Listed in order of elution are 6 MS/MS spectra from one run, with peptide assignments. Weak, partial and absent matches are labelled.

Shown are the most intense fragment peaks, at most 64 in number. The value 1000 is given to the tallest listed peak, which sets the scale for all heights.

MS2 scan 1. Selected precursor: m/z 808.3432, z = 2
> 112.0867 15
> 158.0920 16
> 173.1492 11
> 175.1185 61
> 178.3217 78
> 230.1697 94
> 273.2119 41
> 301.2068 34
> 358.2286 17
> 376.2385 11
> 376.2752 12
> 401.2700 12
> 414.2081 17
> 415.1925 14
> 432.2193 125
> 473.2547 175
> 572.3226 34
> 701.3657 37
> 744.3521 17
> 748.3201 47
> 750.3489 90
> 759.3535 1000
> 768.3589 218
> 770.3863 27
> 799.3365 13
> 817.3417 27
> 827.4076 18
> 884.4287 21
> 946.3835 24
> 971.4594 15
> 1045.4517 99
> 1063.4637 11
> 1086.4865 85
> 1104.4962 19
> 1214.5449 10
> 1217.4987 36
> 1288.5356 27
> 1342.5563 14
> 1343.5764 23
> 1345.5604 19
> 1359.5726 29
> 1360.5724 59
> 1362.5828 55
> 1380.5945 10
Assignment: (tmt)-AGDVQ(deam)S(ph)GGSDQER (fairly confident)
Mods: a TMT 6/10/11-plex tag on the N-terminus, deamidation on Q5 and phosphorylation on S6
Explained intensity: 75%
Cleavages seen: 8 of 12
Marked peaks: 759.3535 = precursor-H3PO4++ | 473.2547 = b3 | 432.2193 = y3 | 1045.4517 = y10-H3PO4 | 230.1697 = whole tag | 1086.4865 = b10-H3PO4 | 175.1185 = y1 | 748.3201 = y7 | 273.2119 = a1 | 701.3657 = b5 | 1217.4987 = y12-H3PO4 | 301.2068 = b1 | 572.3226 = b4 | 770.3863 = b6-H3PO4 | 817.3417 = y8-H3PO4 | 946.3835 = y9-H3PO4 | 1343.5764 = b12-H3PO4 | 884.4287 = b8-H3PO4 | 827.4076 = b7-H3PO4 | 358.2286 = b2 | 414.2081 = y3-H2O | 158.0920 = y1-NH3 | 971.4594 = b9-H3PO4 | 112.0867 = imm. R-NH3 | 415.1925 = y3-NH3 | 799.3365 = precursor-H2O++ | 1214.5449 = b11-H3PO4

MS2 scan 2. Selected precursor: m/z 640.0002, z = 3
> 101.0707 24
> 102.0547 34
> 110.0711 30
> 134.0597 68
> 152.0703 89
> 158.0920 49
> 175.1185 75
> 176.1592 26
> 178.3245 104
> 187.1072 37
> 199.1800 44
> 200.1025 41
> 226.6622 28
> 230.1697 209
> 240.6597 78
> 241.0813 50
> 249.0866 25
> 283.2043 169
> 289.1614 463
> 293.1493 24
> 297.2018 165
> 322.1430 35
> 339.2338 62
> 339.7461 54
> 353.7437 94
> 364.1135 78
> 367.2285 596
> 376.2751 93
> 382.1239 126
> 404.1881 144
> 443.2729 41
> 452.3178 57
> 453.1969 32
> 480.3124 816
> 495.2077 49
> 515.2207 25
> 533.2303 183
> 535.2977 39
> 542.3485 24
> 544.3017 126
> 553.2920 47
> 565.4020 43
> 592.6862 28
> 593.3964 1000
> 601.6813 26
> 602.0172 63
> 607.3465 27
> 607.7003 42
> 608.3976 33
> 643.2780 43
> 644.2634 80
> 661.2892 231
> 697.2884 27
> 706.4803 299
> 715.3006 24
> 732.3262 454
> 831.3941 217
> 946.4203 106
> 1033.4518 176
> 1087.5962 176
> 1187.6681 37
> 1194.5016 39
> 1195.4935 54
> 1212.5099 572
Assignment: unknown

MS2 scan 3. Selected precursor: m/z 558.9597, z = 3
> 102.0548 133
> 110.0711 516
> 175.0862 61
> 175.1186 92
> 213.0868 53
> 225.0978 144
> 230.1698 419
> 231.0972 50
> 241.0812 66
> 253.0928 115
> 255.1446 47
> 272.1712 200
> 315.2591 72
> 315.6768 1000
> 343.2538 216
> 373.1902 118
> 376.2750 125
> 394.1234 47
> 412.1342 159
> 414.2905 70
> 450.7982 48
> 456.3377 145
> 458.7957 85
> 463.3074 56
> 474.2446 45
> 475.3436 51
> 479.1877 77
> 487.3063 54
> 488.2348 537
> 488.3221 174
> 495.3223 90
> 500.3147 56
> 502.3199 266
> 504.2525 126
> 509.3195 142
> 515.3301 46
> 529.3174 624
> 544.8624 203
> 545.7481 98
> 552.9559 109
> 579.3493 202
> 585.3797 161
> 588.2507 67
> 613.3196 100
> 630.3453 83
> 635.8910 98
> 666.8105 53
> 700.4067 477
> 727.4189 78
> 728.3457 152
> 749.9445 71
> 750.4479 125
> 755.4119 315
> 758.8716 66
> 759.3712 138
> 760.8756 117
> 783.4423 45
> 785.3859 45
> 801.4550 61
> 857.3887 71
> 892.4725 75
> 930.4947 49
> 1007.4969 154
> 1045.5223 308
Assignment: (tmt)-LIEDTEDW(ox)RPR (leaning)
Marked peaks: 315.6768 = y4++ | 488.2348 = y7++ | 700.4067 = b4 | 230.1698 = whole tag | 1045.5223 = b7 | 343.2538 = b1 | 272.1712 = y2 | 585.3797 = b3 | 728.3457 = y5-NH3 | 456.3377 = b2 | 102.0548 = imm. E | 373.1902 = y5++ | 552.9559 = precursor-H2O+++ | 613.3196 = y4-NH3 | 545.7481 = y8++ | 175.1186 = y1 | 630.3453 = y4 | 315.2591 = a1 | 857.3887 = y6-NH3 | 801.4550 = b5 | 666.8105 = y10++ | 213.0868 = internal-TE-H2O | 231.0972 = internal-TE | 930.4947 = b6 | 255.1446 = y2-NH3 | 783.4423 = b5-H2O

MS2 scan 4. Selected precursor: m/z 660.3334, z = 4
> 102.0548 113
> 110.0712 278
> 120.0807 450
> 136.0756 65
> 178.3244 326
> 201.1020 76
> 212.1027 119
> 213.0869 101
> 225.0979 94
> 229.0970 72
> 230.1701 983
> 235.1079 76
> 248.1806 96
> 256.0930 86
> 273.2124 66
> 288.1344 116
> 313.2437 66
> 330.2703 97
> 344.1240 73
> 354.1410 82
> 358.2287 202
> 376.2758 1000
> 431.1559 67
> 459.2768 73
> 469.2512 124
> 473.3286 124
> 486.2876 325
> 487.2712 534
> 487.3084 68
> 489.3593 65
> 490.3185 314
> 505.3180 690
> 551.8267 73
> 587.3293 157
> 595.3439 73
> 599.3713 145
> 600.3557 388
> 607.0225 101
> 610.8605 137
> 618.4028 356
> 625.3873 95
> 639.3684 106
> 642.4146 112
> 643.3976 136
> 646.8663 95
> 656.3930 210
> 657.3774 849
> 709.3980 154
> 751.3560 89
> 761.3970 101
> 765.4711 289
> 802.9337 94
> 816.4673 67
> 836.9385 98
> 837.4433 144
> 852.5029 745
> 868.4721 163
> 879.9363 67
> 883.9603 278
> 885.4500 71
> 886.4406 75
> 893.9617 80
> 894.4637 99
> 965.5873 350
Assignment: (tmt)-QQ(deam)LGPNS(ph)GEVESHLSFLEK(tmt) (leaning); or (tmt)-QQLGPN(deam)S(ph)GEVESHLSFLEK(tmt) (doubtful)
Marked peaks for the leading candidate: 376.2758 = y1 | 230.1701 = whole tag | 657.3774 = b4 | 852.5029 = y5 | 505.3180 = y2 | 487.2712 = b2 | 120.0807 = imm. F | 600.3557 = b3 | 618.4028 = y3 | 965.5873 = y6 | 765.4711 = y4 | 110.0712 = imm. H | 358.2287 = b1 | 868.4721 = b6 | 709.3980 = y10++ | 837.4433 = y13-H3PO4++ M+1 | 212.1027 = internal-PN | 102.0548 = imm. E | 639.3684 = b4-H2O | 894.4637 = y14-H3PO4++ M+1 | 836.9385 = y13-H3PO4++ | 225.0979 = internal-SH | 354.1410 = internal-ESH | 893.9617 = y14-H3PO4++ | 235.1079 = internal-SF | 459.2768 = a2 | 551.8267 = y7++ | 595.3439 = y8++ | 487.3084 = y2-H2O

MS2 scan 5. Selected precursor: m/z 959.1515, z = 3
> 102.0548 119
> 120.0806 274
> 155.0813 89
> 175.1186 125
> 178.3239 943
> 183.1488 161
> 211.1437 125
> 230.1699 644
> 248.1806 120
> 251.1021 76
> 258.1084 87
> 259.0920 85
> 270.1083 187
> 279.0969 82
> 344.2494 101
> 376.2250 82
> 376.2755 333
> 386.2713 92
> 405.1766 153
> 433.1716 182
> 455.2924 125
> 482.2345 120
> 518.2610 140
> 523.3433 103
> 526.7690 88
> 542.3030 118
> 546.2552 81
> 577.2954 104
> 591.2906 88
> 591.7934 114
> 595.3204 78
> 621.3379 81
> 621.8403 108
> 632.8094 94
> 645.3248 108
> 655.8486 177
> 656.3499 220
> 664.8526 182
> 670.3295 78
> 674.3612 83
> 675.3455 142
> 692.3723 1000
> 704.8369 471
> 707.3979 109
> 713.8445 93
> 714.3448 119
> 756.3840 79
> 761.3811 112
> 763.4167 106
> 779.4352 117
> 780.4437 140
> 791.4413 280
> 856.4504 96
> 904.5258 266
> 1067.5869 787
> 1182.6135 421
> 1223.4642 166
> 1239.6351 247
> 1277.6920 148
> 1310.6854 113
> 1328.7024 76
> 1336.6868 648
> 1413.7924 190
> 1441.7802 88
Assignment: (tmt)-RS(ph)LLSGEETGSLPGN(deam)YLVPIYSGR (fairly confident)
Mods: a TMT 6/10/11-plex tag on the N-terminus, phosphorylation on S2 and deamidation on N15
Explained intensity: 70%
Cleavages seen: 16 of 23
Marked peaks: 692.3723 = y6 | 1067.5869 = y9 | 1336.6868 = y12 | 230.1699 = whole tag | 704.8369 = b11-H2O++ | 1182.6135 = y10 | 791.4413 = y7 | 904.5258 = y8 | 1239.6351 = y11 | 270.1083 = internal-PGN(deam) | 664.8526 = b11-H3PO4++ | 433.1716 = internal-PGN(deam)Y | 183.1488 = internal-LP-CO | 675.3455 = y6-NH3 | 518.2610 = b7-NH3++ | 455.2924 = b2-H3PO4 | 175.1186 = y1 | 211.1437 = internal-LP | 482.2345 = y4 | 714.3448 = b11++ M+1 | 102.0548 = imm. E | 542.3030 = b8-H3PO4++ | 779.4352 = b4 | 591.7934 = b8++ M+1 | 761.3811 = b12-H2O++ | 645.3248 = internal-PGN(deam)YLV | 621.8403 = b10-H3PO4++ M+1 | 632.8094 = b9-H2O++ | 713.8445 = b11++ | 386.2713 = b1 | 155.0813 = internal-PG | 526.7690 = b7++ | 591.2906 = b8++ | 1441.7802 = b12-H3PO4 | 259.0920 = internal-EE | 674.3612 = y6-H2O | 279.0969 = internal-N(deam)Y | 376.2250 = internal-YLV | 621.3379 = b10-H3PO4++ | 546.2552 = internal-PGN(deam)YL | 595.3204 = y5 | 670.3295 = b10++ | 251.1021 = internal-YS | 1328.7024 = b11-H3PO4

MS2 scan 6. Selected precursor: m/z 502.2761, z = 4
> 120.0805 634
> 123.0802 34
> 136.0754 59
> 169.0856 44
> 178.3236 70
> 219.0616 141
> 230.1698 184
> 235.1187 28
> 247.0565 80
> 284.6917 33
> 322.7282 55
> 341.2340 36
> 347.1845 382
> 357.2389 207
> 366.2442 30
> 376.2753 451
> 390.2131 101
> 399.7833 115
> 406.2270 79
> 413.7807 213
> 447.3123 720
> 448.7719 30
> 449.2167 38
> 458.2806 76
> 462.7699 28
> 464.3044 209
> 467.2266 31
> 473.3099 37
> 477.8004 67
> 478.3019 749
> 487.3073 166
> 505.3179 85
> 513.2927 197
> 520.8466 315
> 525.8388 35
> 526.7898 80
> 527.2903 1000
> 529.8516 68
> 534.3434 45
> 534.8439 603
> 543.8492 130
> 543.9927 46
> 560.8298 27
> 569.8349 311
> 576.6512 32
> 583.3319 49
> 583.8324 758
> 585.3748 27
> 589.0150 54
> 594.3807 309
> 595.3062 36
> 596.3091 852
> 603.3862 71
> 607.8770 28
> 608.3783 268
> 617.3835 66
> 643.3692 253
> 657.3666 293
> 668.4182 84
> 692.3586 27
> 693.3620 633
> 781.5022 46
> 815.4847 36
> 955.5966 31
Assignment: (tmt)-K(tmt)GS(ph)LQ(deam)LFPC(mmts)AK(tmt) (fairly confident)
Mods: a TMT 6/10/11-plex tag on the N-terminus, a TMT 6/10/11-plex tag on K1, phosphorylation on S3, deamidation on Q5, methylthio (MMTS) blocking on C9 and a TMT 6/10/11-plex tag on K11
Explained intensity: 70%
Cleavages seen: 9 of 10
Marked peaks: 527.2903 = b5++ | 596.3091 = y3 | 583.8324 = b6++ | 478.3019 = b5-H3PO4++ | 447.3123 = y2 | 120.0805 = imm. F | 693.3620 = y4 | 534.8439 = b6-H3PO4++ | 376.2753 = y1 | 347.1845 = y4++ | 657.3666 = b7++ | 608.3783 = b7-H3PO4++ | 413.7807 = b4-H3PO4++ | 357.2389 = b3-H3PO4++ | 230.1698 = whole tag | 219.0616 = internal-PC(mmts)-CO | 247.0565 = internal-PC(mmts) | 406.2270 = b3++ | 322.7282 = b2++ | 955.5966 = b5-H3PO4 | 462.7699 = b4++

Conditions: The sample comes from Mus musculus. Conditions of this sample: strain: C57BL/6J; material: quadriceps muscle; extract: TiO2 phosphopeptide enrichment (acetyl-lysine flow-through); sex: female; mixed groups: young, aged, aged + Corylin, pooled reference. The digesting enzyme was trypsin. The mass spectrometer was Orbitrap Fusion Lumos.